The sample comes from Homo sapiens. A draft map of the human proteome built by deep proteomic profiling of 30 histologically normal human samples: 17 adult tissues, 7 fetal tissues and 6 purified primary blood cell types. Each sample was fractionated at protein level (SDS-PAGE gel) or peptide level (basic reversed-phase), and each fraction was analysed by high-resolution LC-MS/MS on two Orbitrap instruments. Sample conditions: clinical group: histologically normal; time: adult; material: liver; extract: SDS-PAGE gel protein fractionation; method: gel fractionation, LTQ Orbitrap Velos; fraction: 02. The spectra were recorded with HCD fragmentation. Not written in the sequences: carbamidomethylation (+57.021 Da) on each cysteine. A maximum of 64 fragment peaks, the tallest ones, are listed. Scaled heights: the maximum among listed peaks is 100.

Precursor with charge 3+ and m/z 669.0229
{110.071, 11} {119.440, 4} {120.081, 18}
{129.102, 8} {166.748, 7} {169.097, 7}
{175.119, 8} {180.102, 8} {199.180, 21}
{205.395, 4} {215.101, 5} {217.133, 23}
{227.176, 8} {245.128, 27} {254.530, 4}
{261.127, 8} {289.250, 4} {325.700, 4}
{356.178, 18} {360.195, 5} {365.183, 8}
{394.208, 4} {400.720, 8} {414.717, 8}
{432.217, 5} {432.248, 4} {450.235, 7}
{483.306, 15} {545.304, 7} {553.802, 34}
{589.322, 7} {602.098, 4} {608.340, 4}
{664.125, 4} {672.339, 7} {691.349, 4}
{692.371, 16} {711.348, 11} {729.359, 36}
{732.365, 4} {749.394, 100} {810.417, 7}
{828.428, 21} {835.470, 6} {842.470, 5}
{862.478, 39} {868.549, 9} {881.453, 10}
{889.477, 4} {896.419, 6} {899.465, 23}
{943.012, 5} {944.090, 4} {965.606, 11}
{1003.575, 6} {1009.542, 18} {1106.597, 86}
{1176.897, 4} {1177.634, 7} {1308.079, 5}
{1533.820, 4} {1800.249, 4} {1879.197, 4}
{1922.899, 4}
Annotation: 175.119 y1 +R; 432.217 y3 +QE; 545.304 y4 +I; 692.371 y5 +F; 749.394 y6 +G; 862.478 y7 +I; 1009.542 y8 +F; 1106.597 y9 +P; 553.802 y9++; 1177.634 y10 +A; 589.322 y10++; 261.127 b2 +IM[+15.9949]; 360.195 b3 +V; 672.339 b7; 729.359 b8 +G; 828.428 b9 +V; 899.465 b10 +A; 732.365 y6-NH3; 608.340 b7-CH4SO; 711.348 b8-H2O; 810.417 b9-H2O; 835.470 b10-CH4SO; 881.453 b10-H2O; 169.097 int AP; 217.133 int PF-CO; 245.128 int PF; 120.081 immonium F
Sequences that fit:
1) IM[+15.9949]VGPGTGVAPFIGFIQER, 0.99
Modifications: oxidation on M2; Calculated monoisotopic mass: 2004.0503 Da; Protein match: NADPH--cytochrome P450 reductase (POR, P16435); Position in protein: 529-547; Precursor neutral mass: 2004.047 Da; Order not shown by the fragments: I1-M2, G4-T7, Q17-E18